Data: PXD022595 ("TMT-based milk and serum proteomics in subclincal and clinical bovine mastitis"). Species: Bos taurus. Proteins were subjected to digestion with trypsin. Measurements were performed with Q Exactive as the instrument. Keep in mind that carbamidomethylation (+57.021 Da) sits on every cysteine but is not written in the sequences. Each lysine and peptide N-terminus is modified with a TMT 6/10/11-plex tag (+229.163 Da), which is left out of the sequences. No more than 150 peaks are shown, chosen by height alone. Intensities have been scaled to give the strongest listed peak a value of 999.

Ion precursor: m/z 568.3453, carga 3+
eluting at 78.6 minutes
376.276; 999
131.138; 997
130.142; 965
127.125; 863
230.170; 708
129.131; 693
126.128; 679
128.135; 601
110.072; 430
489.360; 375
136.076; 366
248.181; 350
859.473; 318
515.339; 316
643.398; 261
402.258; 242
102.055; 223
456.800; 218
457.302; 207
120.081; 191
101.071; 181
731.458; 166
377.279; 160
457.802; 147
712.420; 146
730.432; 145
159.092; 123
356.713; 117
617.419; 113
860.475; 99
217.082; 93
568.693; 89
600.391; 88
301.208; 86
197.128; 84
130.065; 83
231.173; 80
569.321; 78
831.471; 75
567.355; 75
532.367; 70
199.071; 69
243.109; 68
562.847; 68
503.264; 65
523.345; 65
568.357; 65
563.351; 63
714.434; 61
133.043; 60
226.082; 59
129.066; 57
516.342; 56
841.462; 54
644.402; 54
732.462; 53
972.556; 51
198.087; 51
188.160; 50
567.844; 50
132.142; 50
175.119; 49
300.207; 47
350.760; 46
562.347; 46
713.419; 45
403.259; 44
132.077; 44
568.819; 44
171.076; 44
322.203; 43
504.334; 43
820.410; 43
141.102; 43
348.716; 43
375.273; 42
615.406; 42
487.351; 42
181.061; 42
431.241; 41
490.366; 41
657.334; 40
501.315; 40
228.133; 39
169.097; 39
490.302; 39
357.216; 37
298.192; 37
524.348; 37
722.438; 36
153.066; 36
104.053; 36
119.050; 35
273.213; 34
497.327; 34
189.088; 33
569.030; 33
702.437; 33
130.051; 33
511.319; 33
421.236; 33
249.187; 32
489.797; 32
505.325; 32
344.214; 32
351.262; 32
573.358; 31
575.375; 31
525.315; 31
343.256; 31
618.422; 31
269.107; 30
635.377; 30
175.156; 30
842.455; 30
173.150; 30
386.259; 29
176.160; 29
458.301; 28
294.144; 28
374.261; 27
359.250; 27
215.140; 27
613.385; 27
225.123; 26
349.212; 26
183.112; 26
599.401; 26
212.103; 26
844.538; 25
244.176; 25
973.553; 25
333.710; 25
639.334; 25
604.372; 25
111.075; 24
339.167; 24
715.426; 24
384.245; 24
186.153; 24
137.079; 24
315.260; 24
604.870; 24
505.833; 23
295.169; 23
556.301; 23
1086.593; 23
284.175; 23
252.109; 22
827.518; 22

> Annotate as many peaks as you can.
376.276: y1
131.138: reporter
130.142: reporter
127.125: reporter
230.170: intact tag
129.131: reporter
126.128: reporter
128.135: reporter
489.360: y2
859.473: b6
515.339: b3
643.398: b4
402.258: b2
102.055: immonium E
101.071: immonium Q
731.458: y4
377.279: y1 M+1
712.420: b5-H2O
730.432: b5
617.419: y3
860.475: b6 M+1
600.391: y3-NH3
301.208: b1
231.173: intact tag M+1
714.434: y4-NH3
516.342: b3 M+1
841.462: b6-H2O
644.402: b4 M+1
732.462: y4 M+1
972.556: b7
132.142: reporter M+1
713.419: b5-H2O M+1
403.259: b2 M+1
615.406: a4
490.366: y2 M+1
273.213: a1
497.327: b3-H2O
702.437: a5
618.422: y3 M+1
374.261: a2
359.250: y1-NH3
844.538: y5
973.553: b7 M+1
384.245: b2-H2O
1086.593: b8
827.518: y5-NH3

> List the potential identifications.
{"ATLQSELNQIK": "good, 90%"}

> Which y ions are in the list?
y1, y2, y3, y4 and y5.